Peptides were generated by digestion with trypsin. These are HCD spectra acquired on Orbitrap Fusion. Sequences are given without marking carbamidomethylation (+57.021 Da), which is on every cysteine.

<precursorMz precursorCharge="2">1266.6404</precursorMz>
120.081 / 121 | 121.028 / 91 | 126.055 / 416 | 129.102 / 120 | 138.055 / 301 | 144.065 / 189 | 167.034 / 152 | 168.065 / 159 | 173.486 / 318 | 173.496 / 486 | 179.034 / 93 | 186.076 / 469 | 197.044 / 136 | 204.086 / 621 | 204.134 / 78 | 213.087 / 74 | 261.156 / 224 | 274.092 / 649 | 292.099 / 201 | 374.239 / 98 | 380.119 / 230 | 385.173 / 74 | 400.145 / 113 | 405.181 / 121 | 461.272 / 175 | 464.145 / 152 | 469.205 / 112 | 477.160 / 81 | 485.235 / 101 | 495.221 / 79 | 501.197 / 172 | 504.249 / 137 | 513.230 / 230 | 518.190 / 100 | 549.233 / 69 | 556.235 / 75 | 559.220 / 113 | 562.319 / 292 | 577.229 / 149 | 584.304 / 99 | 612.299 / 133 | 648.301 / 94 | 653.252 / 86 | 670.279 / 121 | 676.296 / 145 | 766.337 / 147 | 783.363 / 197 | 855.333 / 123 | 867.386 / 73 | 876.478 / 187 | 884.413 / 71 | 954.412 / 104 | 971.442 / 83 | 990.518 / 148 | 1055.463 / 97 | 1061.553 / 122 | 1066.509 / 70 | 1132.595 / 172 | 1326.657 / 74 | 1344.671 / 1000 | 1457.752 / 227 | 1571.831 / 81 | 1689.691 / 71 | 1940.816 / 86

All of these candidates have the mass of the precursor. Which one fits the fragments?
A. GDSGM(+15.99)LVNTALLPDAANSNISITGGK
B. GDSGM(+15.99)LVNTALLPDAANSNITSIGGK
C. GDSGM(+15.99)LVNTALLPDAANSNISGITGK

Selected: B, GDSGM(+15.99)LVNTALLPDAANSNITSIGGK. Count the b and y ions that match: 12 for A, 14 for B and 11 for C.

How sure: firm, 99%
Identified fragments:
129.10 → y1-H2O
204.13 → y2
261.16 → y3
374.24 → y4
400.15 → b5-CH4SO
405.18 → int SGM(+15.99)L
461.27 → y5
464.15 → b5
469.21 → int PDAAN
513.23 → b6-CH4SO
549.23 → a6
556.24 → int PDAANS
559.22 → b6-H2O
562.32 → y6
577.23 → b6
612.30 → b7-CH4SO
648.30 → a7
676.30 → b7
876.48 → y9
990.52 → y10
1061.55 → y11
1132.60 → y12
1326.66 → y14-H2O
1344.67 → y14
1457.75 → y15